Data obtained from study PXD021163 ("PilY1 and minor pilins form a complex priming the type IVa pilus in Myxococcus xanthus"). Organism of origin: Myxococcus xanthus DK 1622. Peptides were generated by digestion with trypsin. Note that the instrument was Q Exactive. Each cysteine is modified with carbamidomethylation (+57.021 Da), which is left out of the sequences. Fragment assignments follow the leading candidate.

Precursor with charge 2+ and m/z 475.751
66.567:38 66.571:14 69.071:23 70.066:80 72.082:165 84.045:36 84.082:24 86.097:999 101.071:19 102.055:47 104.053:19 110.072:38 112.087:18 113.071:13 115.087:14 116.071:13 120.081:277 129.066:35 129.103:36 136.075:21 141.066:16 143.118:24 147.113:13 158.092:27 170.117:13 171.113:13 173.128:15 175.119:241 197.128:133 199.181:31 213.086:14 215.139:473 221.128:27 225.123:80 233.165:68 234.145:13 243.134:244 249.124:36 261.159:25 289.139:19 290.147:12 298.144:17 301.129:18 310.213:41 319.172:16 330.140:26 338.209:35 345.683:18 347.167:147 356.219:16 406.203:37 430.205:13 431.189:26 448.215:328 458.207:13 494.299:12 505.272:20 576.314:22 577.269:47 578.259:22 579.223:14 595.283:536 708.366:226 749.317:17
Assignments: y1 +R = 175.119; y2 +D = 290.147; y3 +G = 347.167; y4 +T = 448.215; y5 +F = 595.283; y5++ = 298.144; y6 +I = 708.366; b2 +EL = 243.134; b3 +I = 356.219; y1-NH3 = 158.092; y3-NH3 = 330.140; y4-H2O = 430.205; y4-NH3 = 431.189; y5-H2O = 577.269; y5-NH3 = 578.259; y5-H2O++ = 289.139; y6-H2O++ = 345.683; b2-H2O = 225.123; b3-H2O = 338.209; a1 = 102.055; a2 = 215.139; internal FT-CO = 221.128; internal IF-CO = 233.165; internal FT = 249.124; internal IF = 261.159; imm. E-H2O = 84.045; imm. L/I = 86.097; imm. R-NH3 = 112.087; imm. F = 120.081
Rank 1: ELIFTGDR
Estimated confidence: firm, 99%
Intensity explained: 80%; Bond coverage: 6 of 7; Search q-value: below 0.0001; Species: Myxococcus xanthus; Neutral mass: 949.487 Da; Stretches of unproven order: E1-L2
Likely interfering peptide: HYYDIGVAVSGSR (3+, m/z 475.24): b2 = 301.129; y3 = 319.172; y4 = 406.203; y5 = 505.272; y6 = 576.314; b4 = 579.223